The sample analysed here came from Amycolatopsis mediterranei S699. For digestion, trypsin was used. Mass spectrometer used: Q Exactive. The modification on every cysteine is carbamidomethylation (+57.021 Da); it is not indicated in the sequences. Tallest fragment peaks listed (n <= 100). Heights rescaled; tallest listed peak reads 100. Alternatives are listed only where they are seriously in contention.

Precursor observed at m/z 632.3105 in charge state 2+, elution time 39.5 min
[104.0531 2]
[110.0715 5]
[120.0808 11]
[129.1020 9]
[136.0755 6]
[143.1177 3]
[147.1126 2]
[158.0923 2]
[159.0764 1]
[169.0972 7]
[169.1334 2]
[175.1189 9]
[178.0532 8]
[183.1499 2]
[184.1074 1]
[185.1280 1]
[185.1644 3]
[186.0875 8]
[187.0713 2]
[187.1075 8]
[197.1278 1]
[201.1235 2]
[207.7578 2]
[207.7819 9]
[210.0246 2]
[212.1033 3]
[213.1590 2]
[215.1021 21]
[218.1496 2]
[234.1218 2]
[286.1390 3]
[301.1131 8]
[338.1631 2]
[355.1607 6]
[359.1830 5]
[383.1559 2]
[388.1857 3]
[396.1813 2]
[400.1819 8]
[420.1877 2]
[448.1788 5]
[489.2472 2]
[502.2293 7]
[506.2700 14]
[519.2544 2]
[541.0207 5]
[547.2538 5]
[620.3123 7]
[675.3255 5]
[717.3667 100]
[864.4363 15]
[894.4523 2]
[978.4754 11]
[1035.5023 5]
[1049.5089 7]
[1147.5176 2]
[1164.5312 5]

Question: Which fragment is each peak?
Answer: {"y1 +R": 175.1189, "y4 +PSF": 506.2700, "y5 +N": 620.3123, "y6 +P": 717.3667, "y6 2+": 359.1830, "y7 +F": 864.4363, "y8 +N": 978.4754, "y9 +A": 1049.5089, "y10 +D": 1164.5312, "b2 +VD": 215.1021, "b3 +A": 286.1390, "b4 +N": 400.1819, "b5 +F": 547.2538, "y1-NH3": 158.0923, "y4-NH3": 489.2472, "y10-NH3": 1147.5176, "b4-NH3": 383.1559, "a2": 187.1075, "a5": 519.2544, "int. DA-CO": 159.0764, "int. PN-CO": 184.1074, "int. AN": 186.0875, "int. DA": 187.0713, "int. PN": 212.1033, "int. DAN": 301.1131, "int. DANF": 448.1788, "imm. F": 120.0808}

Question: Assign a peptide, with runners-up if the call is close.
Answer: VDANFPNPSFR
ID confidence: 0.99
Lower-ranked matches: none